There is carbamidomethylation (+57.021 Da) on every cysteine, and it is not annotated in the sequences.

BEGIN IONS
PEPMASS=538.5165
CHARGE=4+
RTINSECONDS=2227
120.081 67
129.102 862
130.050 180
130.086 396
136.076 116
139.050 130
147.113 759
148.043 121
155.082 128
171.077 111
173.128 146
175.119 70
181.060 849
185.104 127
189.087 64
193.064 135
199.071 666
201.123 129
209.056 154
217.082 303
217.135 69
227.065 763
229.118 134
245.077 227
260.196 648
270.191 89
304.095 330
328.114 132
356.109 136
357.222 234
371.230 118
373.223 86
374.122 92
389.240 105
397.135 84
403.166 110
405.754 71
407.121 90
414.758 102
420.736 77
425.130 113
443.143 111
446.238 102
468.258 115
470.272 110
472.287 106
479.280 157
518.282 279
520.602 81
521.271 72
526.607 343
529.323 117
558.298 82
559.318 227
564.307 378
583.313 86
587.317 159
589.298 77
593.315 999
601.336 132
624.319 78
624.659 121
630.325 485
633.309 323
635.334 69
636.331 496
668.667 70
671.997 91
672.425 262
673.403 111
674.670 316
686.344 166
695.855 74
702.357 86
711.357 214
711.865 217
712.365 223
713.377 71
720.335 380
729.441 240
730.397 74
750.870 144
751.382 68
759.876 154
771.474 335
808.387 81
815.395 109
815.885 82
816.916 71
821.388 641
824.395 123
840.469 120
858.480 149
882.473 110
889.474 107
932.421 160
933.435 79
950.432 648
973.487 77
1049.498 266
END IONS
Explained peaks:
* 147.113 = y1
* 260.196 = y2
* 389.240 = y3
* 518.282 = y4
* 633.309 = y5
* 720.335 = y6
* 821.388 = y7
* 950.432 = y8
* 1049.498 = y9
* 589.298 = y10 2+
* 711.357 = y12 2+
* 526.607 = y13 3+
* 564.307 = y14 3+
* 889.474 = y15 2+
* 593.315 = y15 3+
* 636.331 = y16 3+
* 674.670 = y17 3+
* 245.077 = b2
* 374.122 = b3
* 759.876 = b13 2+
* 129.102 = y1-H2O
* 130.086 = y1-NH3
* 371.230 = y3-H2O
* 932.421 = y8-H2O
* 702.357 = y12-H2O 2+
* 227.065 = b2-H2O
* 356.109 = b3-H2O
* 443.143 = b4-H2O
* 750.870 = b13-H2O 2+
* 808.387 = b14-H2O 2+
* 217.082 = a2
* 171.077 = int. TS-H2O
* 173.128 = int. SI-CO
* 189.087 = int. TS
* 201.123 = int. SI
* 229.118 = int. VE
* 270.191 = int. IR
* 357.222 = int. SIR
* 373.223 = int. PFK
* 529.323 = int. RPFK
* 601.336 = int. PFKVE
* 120.081 = imm F
* 711.865 = y12 2+ iso1
* 712.365 = y12 2+ iso2
Best hit: EDESIRPFKVETSDEEIK
Confidence: confident, 99%
Also possible: none found
PTMs: none
Elemental formula: C92H147N23O36
Monoisotopic mass: 2150.0379 Da
Bond coverage: 16 of 17
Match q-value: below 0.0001
Source protein: Epoxide hydrolase 1 (Ephx1, Q9D379)
Observed mass: 2150.037 Da

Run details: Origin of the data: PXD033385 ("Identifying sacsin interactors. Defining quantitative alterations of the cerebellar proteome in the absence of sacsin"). The study's record names Homo sapiens and Mus musculus. Protease for the digest: trypsin. Peptides were fragmented with HCD.